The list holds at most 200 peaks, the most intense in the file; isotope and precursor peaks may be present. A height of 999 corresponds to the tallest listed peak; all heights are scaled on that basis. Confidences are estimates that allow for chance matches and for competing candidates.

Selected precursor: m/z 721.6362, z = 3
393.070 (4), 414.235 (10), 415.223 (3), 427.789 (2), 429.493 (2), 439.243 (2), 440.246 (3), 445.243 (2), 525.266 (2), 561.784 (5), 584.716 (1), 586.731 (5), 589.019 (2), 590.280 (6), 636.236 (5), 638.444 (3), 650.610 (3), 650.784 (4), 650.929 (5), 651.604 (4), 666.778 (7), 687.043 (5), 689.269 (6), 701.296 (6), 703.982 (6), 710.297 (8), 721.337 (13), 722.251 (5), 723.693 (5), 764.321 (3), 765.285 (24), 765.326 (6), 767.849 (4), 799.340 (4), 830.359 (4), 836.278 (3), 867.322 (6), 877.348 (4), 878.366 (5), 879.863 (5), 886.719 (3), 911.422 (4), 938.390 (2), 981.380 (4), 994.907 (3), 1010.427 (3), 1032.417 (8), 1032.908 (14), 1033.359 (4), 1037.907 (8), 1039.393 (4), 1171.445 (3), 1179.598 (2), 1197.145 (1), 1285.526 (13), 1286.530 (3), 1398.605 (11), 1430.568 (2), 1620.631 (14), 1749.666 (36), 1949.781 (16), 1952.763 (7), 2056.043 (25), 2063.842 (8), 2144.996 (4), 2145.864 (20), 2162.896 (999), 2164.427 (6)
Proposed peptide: VNK[+72.0211]EC[+57.0215]C[+57.0215]HGDLLEC[+57.0215]ADDR [40%]
Assignments:
414.235,b3+
525.266,b4-H2O+
586.731,b9++
636.236,y5+
650.784,y11++
765.285,y6+
878.366,y7+
879.863,b14++
1032.417,y16++
1285.526,b10+
1286.530,b10+ isotope
1398.605,b11+
1620.631,y13+
1749.666,y14+
1949.781,y15+
2063.842,y16+
2162.896,prec+

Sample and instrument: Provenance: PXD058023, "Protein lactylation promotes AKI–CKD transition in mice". Material from Mus musculus was analysed. Sample details: material: kidney. Protease: trypsin. Spectra from timsTOF Pro. The software merged each recognised isotope cluster into one peak at charge 1.